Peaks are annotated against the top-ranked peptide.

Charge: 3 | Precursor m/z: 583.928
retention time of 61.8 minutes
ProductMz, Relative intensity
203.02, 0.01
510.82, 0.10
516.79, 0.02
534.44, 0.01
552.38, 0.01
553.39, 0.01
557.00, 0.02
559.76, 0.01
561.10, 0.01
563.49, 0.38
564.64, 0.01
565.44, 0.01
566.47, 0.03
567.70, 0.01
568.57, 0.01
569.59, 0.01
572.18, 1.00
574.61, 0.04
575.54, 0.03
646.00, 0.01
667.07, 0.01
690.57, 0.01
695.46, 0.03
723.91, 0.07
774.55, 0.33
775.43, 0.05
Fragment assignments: 510.82 y16-H2O 3+, 516.79 y16 3+, 557.00 y11 2+, 563.49 b13-H2O 2+, 723.91 y15 2+, 774.55 y16 2+
First choice: TTTGGGYGGGYGDSDTRK
Match probability: 90%
Matched intensity: 41%
Backbone bonds with an ion: 3 of 17
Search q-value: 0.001
Protein: Uncharacterized protein (KIW84_065180, A0A9D4WGB6)
Residues: 93-110
Observed mass: 1748.762 Da
Residues whose order the peaks leave open: G4-Y7, G8-K18

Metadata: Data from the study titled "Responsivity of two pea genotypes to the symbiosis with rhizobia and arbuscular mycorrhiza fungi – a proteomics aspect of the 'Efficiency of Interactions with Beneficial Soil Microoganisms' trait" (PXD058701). Material from Lathyrus oleraceus was analysed. The protein sample was treated with trypsin for digestion. The mass spectrometer used was LTQ Orbitrap, with CID as the fragmentation method. Expect fragment mass errors of up to 0.5 m/z.